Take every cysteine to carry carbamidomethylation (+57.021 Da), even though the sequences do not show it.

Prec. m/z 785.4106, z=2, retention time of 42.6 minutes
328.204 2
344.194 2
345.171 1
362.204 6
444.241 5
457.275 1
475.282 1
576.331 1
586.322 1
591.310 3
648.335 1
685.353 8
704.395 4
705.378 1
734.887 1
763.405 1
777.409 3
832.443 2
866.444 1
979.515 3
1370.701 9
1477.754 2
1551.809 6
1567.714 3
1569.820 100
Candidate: TVKDFFQQTLSQK [99%]
Formula: C71H112N18O22
Calculated mass: 1568.8199 Da
Precursor mass error: -8.4 ppm
Matched intensity: 83%
Bond coverage: 10 of 12
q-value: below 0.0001
Fragment annotation:
| m/z | ion |
|---|---|
| 1569.820 | precursor |
| 685.353 | y11++ |
| 362.204 | y3 |
| 444.241 | b4 |
| 704.395 | y6 |
| 591.310 | b5 |
| 979.515 | y8 |
| 832.443 | y7 |
| 344.194 | y3-H2O |
| 475.282 | y4 |
| 648.335 | b11++ |
| 576.331 | y5 |
| 457.275 | y4-H2O |
| 734.887 | y12++ |
| 866.444 | b7 |
| 345.171 | y3-NH3 |

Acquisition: The digest was prepared with trypsin.